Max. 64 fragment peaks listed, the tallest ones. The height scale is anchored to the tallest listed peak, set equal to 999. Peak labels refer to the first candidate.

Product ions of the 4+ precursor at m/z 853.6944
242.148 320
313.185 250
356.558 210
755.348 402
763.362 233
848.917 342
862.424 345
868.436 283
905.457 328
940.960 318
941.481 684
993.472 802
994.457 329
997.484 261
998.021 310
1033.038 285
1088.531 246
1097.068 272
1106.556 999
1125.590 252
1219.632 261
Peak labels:
y6	755.348
y7 +L	868.436
y8 +E	997.484
y14++	848.917
y15++ +L	905.457
y18++ +AIA	1033.038
y19++ +Q	1097.068
b7	763.362
b8 +V	862.424
b9 +M	993.472
b10 +I	1106.556
b11 +I	1219.632
b10-H2O	1088.531
internal IQ	242.148
internal IQA	313.185
Hits: {"FSADKVDVMIIQAIALLDDLDKELNTYAMR": 0.90}
Monoisotopic mass: 3410.7466 Da
Explained intensity: 73%
Bonds covered: 11 of 29
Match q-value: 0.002
Source protein: Nucleolar protein 58 (NOP58, Q12499)
Species: Saccharomyces cerevisiae
Neutral mass: 3410.748 Da
Order taken from the database: F1-D7, A13-A15, L17-K22, N25-R30

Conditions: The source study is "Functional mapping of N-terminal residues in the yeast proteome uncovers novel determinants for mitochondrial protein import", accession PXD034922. Material from Saccharomyces cerevisiae was analysed. IgG affinity purification of protein A-tagged NAT subunits with ribosomes; overnight trypsin digestion; nanoLC C18 50 cm column, 98 min gradient; Q Exactive Plus, positive mode, Top20 data-dependent HCD. Conditions of this sample: strain: BY4741; material: cells; genotype: wild type (untagged); treatment: untagged control; extract: IgG affinity purification of translating ribosomes (sel-TRAP). Digested with trypsin. Fragment ions were generated by HCD.